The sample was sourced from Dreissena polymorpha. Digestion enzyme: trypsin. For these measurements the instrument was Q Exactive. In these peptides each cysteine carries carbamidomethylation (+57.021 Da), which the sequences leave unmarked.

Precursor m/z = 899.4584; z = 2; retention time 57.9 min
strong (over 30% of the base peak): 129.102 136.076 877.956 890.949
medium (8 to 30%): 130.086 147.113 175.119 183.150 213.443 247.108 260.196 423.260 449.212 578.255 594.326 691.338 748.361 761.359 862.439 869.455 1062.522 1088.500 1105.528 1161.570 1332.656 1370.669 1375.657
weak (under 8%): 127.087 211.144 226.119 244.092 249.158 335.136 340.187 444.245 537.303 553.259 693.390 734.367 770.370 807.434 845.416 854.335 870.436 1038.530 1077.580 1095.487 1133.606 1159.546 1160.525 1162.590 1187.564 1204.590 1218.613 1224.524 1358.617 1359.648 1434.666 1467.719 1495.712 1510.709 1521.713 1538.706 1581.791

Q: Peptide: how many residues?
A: Its length is 14 residues.

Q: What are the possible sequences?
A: RYEEIK(carb)NEVGNYIK (0.90)

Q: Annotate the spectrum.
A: 147.11 y1 | 260.20 y2 | 423.26 y3 | 537.30 y4 | 594.33 y5 | 693.39 y6 | 449.21 b3 | 578.26 b4 | 691.34 b5 | 862.44 b6 | 1105.53 b8 | 553.26 b8++ | 1204.59 b9 | 1375.66 b11 | 1538.71 b12 | 129.10 y1-H2O | 130.09 y1-NH3 | 845.42 b6-NH3 | 1088.50 b8-NH3 | 1187.56 b9-NH3 | 1358.62 b11-NH3 | 1521.71 b12-NH3 | 761.36 b12-NH3++ | 890.95 prec-NH3++ | 244.09 int(NE) | 335.14 int(GNY) | 136.08 immonium Y

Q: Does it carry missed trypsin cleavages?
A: The missed-cleavage count is 1, with no cut after R1.

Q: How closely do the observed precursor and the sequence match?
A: Expected m/z 899.4601; deviation -1.9 ppm.

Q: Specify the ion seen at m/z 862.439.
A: The ion observed at m/z 862.439 is b6. It represents the first 6 residues (RYEEIK), charge 1+.

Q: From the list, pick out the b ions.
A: b3, b4, b5, b6, b8, b9, b11 and b12.